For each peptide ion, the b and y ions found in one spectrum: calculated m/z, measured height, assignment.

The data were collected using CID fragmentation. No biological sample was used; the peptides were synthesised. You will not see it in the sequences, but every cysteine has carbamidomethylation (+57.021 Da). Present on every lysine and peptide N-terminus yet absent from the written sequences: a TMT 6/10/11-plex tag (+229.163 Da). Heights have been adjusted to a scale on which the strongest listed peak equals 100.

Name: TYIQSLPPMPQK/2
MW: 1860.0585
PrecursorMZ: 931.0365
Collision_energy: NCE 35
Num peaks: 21
331.218 4 b1
376.276 17 y1
463.770 2 y6++
494.281 14 b2
504.334 4 y2
601.387 100 y3
607.365 19 b3
732.428 45 y4
735.424 32 b4
822.456 67 b5
829.480 31 y5
935.540 18 b6
1032.593 4 b7
1039.617 10 y7
1126.649 12 y8
1129.646 1 b8
1254.708 6 y9
1260.686 8 b9
1367.792 3 y10
1485.797 2 b11
1530.855 2 y11

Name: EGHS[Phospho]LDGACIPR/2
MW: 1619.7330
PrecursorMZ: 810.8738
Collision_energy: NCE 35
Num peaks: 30
272.172 6 y2
359.213 9 b1
385.256 3 y3
394.690 1 y7++
416.234 10 b2
474.705 4 b6++
534.731 6 y9++
538.734 4 b8++
545.286 22 y4
553.293 8 b3
603.260 3 y10++
616.324 8 y5
618.750 3 b9++
631.771 4 y11++
673.345 100 y6
675.292 4 b10++
720.292 8 b4
723.818 5 b11++
788.372 27 y7
833.376 1 b5
901.456 22 y8
948.403 52 b6
1005.424 2 b7
1068.454 5 y9
1076.461 7 b8
1205.513 2 y10
1236.492 2 b9
1262.535 5 y11
1349.576 7 b10
1446.629 3 b11

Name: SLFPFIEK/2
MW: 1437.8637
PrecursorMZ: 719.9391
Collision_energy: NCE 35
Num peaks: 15
317.202 13 b1
376.276 13 y1
430.286 29 b2
431.765 3 y5++
505.318 14 y2
577.355 55 b3
618.402 8 y3
674.407 2 b4
765.471 5 y4
821.476 7 b5
862.524 100 y5
934.560 9 b6
1009.592 25 y6
1063.603 11 b7
1122.676 9 y7

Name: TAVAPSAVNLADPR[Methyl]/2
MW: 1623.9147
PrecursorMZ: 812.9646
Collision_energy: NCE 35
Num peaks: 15
286.187 55 y2
331.218 2 b1
402.255 4 b2
501.323 9 b3
572.361 13 b4
827.482 1 b7
926.551 2 b8
1040.594 1 b9
1053.569 9 y10
1124.606 5 y11
1153.678 2 b10
1223.674 2 y12
1224.715 3 b11
1294.711 1 y13
1339.742 100 b12

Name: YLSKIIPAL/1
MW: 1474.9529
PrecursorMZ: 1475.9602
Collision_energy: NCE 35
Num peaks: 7
950.608 20 b4
970.650 2 y7
1063.692 50 b5
1083.734 2 y8
1176.776 100 b6
1273.828 1 b7
1344.865 10 b8

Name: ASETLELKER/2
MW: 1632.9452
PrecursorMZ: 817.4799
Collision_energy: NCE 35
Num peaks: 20
301.207 20 b1
388.239 20 b2
517.282 40 b3
559.343 15 y7++
618.330 25 b4
661.419 27 y3
665.903 22 b8++
667.380 15 y9++
730.424 100 b9++
731.414 32 b5
774.503 95 y4
860.456 80 b6
903.546 18 y5
973.540 20 b7
1016.630 18 y6
1117.678 60 y7
1246.720 20 y8
1330.798 10 b8
1333.752 48 y9
1459.841 65 b9

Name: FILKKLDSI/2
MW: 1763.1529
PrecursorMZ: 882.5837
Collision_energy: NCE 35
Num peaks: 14
377.239 1 b1
490.323 2 b2
603.407 2 b3
637.926 3 y7++
659.465 4 b5++
694.468 4 y8++
716.007 6 b6++
773.520 100 b7++
804.503 6 y5
817.036 8 b8++
960.665 2 b4
1161.761 2 y6
1274.845 2 y7
1387.929 1 y8

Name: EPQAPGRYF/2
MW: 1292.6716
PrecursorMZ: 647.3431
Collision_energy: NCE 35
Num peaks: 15
329.150 3 y2
359.213 46 b1
456.266 1 b2
468.240 5 y8++
483.272 40 b7++
485.251 2 y3
542.272 4 y4
564.804 16 b8++
584.324 16 b3
655.361 18 b4
710.362 8 y6
752.414 1 b5
809.435 3 b6
838.421 2 y7
935.473 100 y8

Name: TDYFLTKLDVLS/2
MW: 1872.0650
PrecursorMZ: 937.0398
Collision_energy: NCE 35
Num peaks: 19
331.218 1 b1
446.245 13 b2
546.313 1 y5
609.308 3 b3
664.387 8 b7++
720.929 12 b8++
756.377 6 b4
771.934 3 y11++
778.442 100 b9++
827.976 45 b10++
869.461 7 b5
884.518 57 b11++
903.571 2 y6
970.508 2 b6
1004.619 3 y7
1117.703 2 y8
1264.771 2 y9
1327.766 2 b7
1427.835 7 y10

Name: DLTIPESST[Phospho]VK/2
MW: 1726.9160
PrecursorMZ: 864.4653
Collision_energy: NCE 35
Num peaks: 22
345.197 14 b1
376.276 35 y1
458.281 10 b2
475.344 40 y2
528.762 2 y7++
559.329 29 b3
585.304 2 y8++
635.828 1 y9++
656.358 3 y3
672.413 100 b4
743.390 2 y4
830.422 10 y5
898.508 15 b6
959.465 19 y6
985.540 5 b7
1056.518 70 y7
1072.572 5 b8
1169.602 4 y8
1253.586 3 b9
1270.649 4 y9
1352.655 3 b10
1383.733 5 y10

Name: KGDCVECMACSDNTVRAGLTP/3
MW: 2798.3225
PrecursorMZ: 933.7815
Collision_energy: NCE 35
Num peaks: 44
380.242 37 b3++
387.224 5 y4
407.743 5 y8++
458.261 11 y5
460.257 11 b4++
509.791 11 b5++
574.313 58 b6++
587.428 42 b1
614.362 32 y6
644.450 16 b2
645.809 21 y12++
654.328 58 b7++
681.328 21 y13++
713.430 37 y7
719.848 68 b8++
746.848 26 y14++
755.367 100 b9++
759.477 37 b3
814.478 58 y8
826.863 89 y15++
835.382 58 b10++
878.898 89 b11++
891.384 74 y16++
919.507 32 b4
936.412 11 b12++
993.433 26 b13++
1018.576 21 b5
1020.934 16 y18++
1043.548 47 y10
1078.447 11 y19++
1093.491 26 b15++
1130.580 21 y11
1147.618 16 b6
1171.542 37 b16++
1207.060 63 b17++
1235.571 26 b18++
1290.611 42 y12
1292.113 58 b19++
1342.637 42 b20++
1361.648 16 y13
1438.689 5 b8
1492.688 11 y14
1509.726 11 b9
1652.719 5 y15

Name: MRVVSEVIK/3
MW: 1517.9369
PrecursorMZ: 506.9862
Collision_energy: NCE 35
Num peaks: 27
188.642 2 y1++
245.184 3 y2++
259.160 12 b2++
294.718 3 y3++
308.694 3 b3++
358.228 5 b4++
359.239 3 y4++
361.211 3 b1
376.276 88 y1
401.744 17 b5++
402.755 2 y5++
452.289 29 y6++
466.265 100 b6++
489.360 80 y2
515.799 32 b7++
517.312 5 b2
572.341 23 b8++
588.428 45 y3
616.380 6 b3
717.471 8 y4
802.481 3 b5
804.503 6 y5
903.571 3 y6
931.523 8 b6
1002.640 3 y7
1030.592 5 b7
1143.676 3 b8

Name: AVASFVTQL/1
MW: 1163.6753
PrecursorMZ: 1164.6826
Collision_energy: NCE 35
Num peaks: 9
400.276 9 b2
471.313 15 b3
558.345 22 b4
694.377 1 y6
705.413 52 b5
804.482 97 b6
864.483 1 y8
905.529 48 b7
1033.588 100 b8